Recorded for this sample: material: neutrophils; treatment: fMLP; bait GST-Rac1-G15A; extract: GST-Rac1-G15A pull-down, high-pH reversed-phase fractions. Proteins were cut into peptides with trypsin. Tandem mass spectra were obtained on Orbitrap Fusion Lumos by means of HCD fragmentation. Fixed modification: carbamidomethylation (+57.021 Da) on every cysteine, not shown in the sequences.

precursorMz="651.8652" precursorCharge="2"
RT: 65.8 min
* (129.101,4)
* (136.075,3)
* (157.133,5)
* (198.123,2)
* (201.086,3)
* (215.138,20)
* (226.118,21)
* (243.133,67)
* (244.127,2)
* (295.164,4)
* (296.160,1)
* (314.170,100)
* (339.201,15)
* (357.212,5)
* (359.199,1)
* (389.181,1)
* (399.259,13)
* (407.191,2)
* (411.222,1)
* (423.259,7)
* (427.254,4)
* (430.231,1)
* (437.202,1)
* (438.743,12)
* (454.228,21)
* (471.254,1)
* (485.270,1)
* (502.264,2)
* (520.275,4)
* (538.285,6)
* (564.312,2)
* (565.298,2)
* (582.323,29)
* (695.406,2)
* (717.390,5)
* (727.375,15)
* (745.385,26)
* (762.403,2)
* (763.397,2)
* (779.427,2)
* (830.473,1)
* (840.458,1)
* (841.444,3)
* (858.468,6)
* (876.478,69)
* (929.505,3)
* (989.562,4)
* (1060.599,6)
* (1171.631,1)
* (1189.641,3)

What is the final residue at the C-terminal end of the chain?
Leucine or isoleucine, i.e. L/I.

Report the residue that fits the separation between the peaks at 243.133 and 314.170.
The spacing of 71.037 matches alanine (A), whose residue mass is 71.037.

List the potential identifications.
1) IEAIPQIDKYL (99%)

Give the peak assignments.
314.170 b3 | 876.478 y7 | 243.133 b2 | 582.323 int(PQIDK) | 745.385 int(PQIDKY) | 454.228 int(PQID) | 226.118 int(PQ) | 215.138 a2 | 339.201 int(IPQ) | 399.259 a4 | 438.743 y7^2 | 423.259 y3 | 538.285 y4 | 1060.599 y9 | 858.468 y7-18 | 357.212 int(IDK) | 520.275 y4-18 | 427.254 b4 | 989.562 y8 | 295.164 y2 | 136.075 Imm-Y | 1189.641 y10 | 201.086 int(EA) | 779.427 y6 | 407.191 int(DKY) | 244.127 int(DK) | 762.403 y6-17 | 198.123 int(PQ-28) | 296.160 b3-18 | 430.231 y7-17^2 | 485.270 int(QIDK) | 1171.631 b10 | 411.222 int(EAIP)

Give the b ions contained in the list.
b2, b3, b4 and b10.

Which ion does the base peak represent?
The ion observed at m/z 314.170 is b3. It represents the first 3 residues (IEA), charge 1+.